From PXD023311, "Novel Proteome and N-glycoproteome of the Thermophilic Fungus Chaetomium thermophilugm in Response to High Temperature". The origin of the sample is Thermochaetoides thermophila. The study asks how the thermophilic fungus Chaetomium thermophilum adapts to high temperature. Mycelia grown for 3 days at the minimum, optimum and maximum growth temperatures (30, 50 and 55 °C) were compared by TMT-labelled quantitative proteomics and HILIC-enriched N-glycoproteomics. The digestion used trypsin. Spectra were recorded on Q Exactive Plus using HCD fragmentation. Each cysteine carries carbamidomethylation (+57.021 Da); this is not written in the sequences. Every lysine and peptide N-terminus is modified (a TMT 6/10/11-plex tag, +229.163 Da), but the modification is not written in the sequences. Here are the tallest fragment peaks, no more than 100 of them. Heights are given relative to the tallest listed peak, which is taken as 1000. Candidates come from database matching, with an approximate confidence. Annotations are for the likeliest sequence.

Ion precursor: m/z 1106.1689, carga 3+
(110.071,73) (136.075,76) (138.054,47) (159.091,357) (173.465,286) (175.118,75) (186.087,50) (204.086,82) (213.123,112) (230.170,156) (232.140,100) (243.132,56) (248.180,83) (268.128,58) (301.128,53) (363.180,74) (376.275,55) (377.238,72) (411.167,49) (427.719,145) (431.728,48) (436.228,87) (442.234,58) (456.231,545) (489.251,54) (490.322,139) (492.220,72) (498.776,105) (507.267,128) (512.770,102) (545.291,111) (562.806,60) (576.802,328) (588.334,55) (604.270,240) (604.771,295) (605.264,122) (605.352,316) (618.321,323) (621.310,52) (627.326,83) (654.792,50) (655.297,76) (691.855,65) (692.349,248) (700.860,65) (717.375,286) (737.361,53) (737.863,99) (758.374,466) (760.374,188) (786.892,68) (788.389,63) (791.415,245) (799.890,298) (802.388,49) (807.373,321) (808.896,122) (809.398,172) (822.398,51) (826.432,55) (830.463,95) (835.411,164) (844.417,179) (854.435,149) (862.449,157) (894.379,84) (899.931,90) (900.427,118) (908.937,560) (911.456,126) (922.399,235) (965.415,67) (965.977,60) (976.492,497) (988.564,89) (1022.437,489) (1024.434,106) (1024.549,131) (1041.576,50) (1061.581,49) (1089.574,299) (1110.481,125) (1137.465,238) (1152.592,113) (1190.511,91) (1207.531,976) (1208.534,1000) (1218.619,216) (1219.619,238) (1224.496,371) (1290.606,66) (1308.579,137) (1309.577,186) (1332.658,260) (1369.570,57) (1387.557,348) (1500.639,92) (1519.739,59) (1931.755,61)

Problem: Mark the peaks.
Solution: y1 at 175.118, y2 at 232.140, y3 at 363.180, y4 at 492.220, y7 at 894.379, y8 at 965.415, y9 at 1022.437, y10 at 1137.465, y11 at 1224.496, y12 at 1387.557, y13 at 1500.639, b3 at 588.334, b4 at 717.375, b5 at 854.435, b5(2+) at 427.719, b6 at 911.456, b6(2+) at 456.231, b7(2+) at 512.770, b8 at 1152.592, b8(2+) at 576.802, b9(2+) at 627.326, b10(2+) at 700.860, b11(2+) at 758.374, b12(2+) at 808.896, b13(2+) at 844.417, b14(2+) at 908.937, b9-18(2+) at 618.321, b10-18(2+) at 691.855, b10-17(2+) at 692.349, b12-18(2+) at 799.890, b13-18(2+) at 835.411, b14-18(2+) at 899.931, b14-17(2+) at 900.427, internal-EI at 243.132, internal-HGIQ at 436.228, imm(H) at 110.071, imm(Y) at 136.075, imm(W) at 159.091, intact tag at 230.170, b12(2+) M+1 at 809.398

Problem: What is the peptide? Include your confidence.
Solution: TAWEHGIQTFDTAEIYSN[Deamidated]GACEIEMGR
Posterior probability: 0.99

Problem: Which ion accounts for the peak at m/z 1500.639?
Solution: m/z 1500.639 is y13: the last 13 residues (IYSNGACEIEMGR), charge 1+.

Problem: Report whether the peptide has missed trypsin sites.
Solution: None were missed.

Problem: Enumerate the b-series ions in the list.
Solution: b3, b4, b5, b6, b7, b8, b9, b10, b11, b12, b13 and b14.